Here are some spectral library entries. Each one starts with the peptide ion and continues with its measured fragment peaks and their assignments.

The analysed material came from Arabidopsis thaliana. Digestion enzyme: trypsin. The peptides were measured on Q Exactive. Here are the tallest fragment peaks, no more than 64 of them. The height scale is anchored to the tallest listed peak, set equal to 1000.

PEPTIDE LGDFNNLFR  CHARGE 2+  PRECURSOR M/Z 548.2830
<peaks>
84.045;18
84.081;104
86.097;1000 [Imm-L/I]
110.071;28
120.081;229 [Imm-F]
129.102;206
130.086;51
136.076;82
143.117;36 [a2]
147.112;70
157.097;30
158.092;17 [y1-NH3]
171.113;66 [b2]
175.119;116 [y1]
183.113;38
201.123;55
229.094;26 [internal NN]
229.118;32
230.150;31
235.108;33
262.119;22 [internal FN]
286.139;60 [b3]
294.148;14
305.161;17 [y2-NH3]
322.187;54 [y2]
435.273;21 [y3]
532.290;11 [y4-NH3]
646.328;14 [y5-NH3]
663.355;114 [y5]
729.348;27
810.426;144 [y6]
842.439;22
925.450;49 [y7]
957.463;42
965.445;10 [y8-NH3]
982.472;181 [y8]
</peaks>
Posterior probability: 99%

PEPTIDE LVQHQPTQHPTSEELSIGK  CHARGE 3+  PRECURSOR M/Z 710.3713
<peaks>
147.112;269 [y1]
155.093;88
171.113;82 [internal IG]
175.119;284
185.165;481 [a2]
186.124;167 [y2-H2O]
204.134;1000 [y2]
213.160;101 [b2]
220.119;94
221.104;182
233.165;147
248.113;165
249.098;536
266.125;862 [internal QH]
317.218;225 [y3]
376.171;94
377.155;343
394.181;183 [internal QHQ]
404.250;300 [y4]
415.185;85 [internal PTSE]
436.233;154
450.282;164 [a4]
464.223;264 [internal HQPT]
478.279;339 [b4]
495.304;278
517.333;44 [y5]
531.278;81
544.222;256 [internal PTSEE]
560.319;144
575.257;106
606.337;683 [b5]
657.311;149 [internal PTSEEL]
689.353;87
726.327;233
729.348;87
744.346;42
762.403;217
762.891;161
803.399;196
804.427;105 [b7]
806.896;88 [b14^2]
807.389;195
817.904;100 [y15-NH3^2]
839.411;42
840.384;86
862.454;231 [y8]
932.494;195 [b8]
933.509;91
963.500;187 [y9]
1007.431;50
1060.554;834 [y10]
1062.547;41
1069.546;159 [b9]
1120.511;44
1159.542;457
1160.560;192
1190.566;39
1523.790;46 [y14]
</peaks>
Posterior probability: 99%